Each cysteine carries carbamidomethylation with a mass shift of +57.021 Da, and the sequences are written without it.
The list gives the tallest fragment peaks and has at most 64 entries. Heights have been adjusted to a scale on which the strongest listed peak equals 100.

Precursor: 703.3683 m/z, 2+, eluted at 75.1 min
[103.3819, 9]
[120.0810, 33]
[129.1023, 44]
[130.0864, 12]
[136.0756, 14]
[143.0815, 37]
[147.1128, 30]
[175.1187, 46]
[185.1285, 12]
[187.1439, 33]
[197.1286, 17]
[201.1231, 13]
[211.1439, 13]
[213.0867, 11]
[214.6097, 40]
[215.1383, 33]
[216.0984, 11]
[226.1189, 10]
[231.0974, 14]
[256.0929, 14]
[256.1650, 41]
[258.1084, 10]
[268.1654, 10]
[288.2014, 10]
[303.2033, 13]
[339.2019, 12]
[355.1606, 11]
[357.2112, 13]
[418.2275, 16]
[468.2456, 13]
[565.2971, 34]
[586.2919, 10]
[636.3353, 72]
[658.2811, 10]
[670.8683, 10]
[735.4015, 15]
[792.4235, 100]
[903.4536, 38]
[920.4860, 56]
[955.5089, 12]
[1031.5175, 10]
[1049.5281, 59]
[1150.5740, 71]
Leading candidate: AALTEQGVAFDGVK - 0.99
Mods: none
Theoretical neutral mass: 1404.7249 Da
Bonds covered: 11 of 13
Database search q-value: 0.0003
Neutral mass: 1404.722 Da
Fragment assignments:
120.08 → immonium F
129.10 → y1-H2O
130.09 → y1-NH3
143.08 → b2
147.11 → y1
185.13 → AL internal
187.14 → LT-CO internal
197.13 → LT-H2O internal
213.09 → TE-H2O internal
215.14 → LT internal
231.10 → TE internal
256.17 → b3
258.11 → EQ internal
303.20 → y3
339.20 → b4-H2O
357.21 → b4
418.23 → y4
468.25 → b5-H2O
565.30 → y5
636.34 → y6
735.40 → y7
792.42 → y8
903.45 → y9-NH3
920.49 → y9
1031.52 → y10-H2O
1049.53 → y10
1150.57 → y11

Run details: Cleavage enzyme: trypsin. The instrument used was Q Exactive HF.